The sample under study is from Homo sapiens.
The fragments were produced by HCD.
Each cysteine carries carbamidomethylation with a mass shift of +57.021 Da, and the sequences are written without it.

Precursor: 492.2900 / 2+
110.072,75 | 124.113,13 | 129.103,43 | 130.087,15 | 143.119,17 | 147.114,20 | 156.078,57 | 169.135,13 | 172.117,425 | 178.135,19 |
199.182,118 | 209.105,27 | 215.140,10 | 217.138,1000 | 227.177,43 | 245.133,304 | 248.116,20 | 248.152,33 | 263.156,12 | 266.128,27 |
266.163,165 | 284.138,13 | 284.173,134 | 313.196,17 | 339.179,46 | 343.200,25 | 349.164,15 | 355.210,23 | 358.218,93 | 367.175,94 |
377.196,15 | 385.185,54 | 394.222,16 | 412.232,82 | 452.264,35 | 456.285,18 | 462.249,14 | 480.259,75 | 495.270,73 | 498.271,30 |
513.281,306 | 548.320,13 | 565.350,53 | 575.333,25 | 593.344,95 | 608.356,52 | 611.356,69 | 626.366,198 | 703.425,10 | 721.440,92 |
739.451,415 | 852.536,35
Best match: MILITGAHK
Confidence: confident, 99%
Error: +2.1 ppm | Intensity explained: 74% | Bonds covered: 8 of 8 | Observed mass: 982.565 Da
Fragment annotation:
147.114 y(1)
284.173 y(2)
355.210 y(3)
412.232 y(4)
513.281 y(5)
626.366 y(6)
739.451 y(7)
852.536 y(8)
245.133 b(2)
358.218 b(3)
129.103 y(1)-H2O
130.087 y(1)-NH3
266.163 y(2)-H2O
394.222 y(4)-H2O
495.270 y(5)-H2O
608.356 y(6)-H2O
721.440 y(7)-H2O
217.138 a(2)
199.182 int IL-CO
209.105 int AH
215.140 int IT
227.177 int IL
266.128 int GAH
343.200 int ITGA
367.175 int TGAH
110.072 immonium H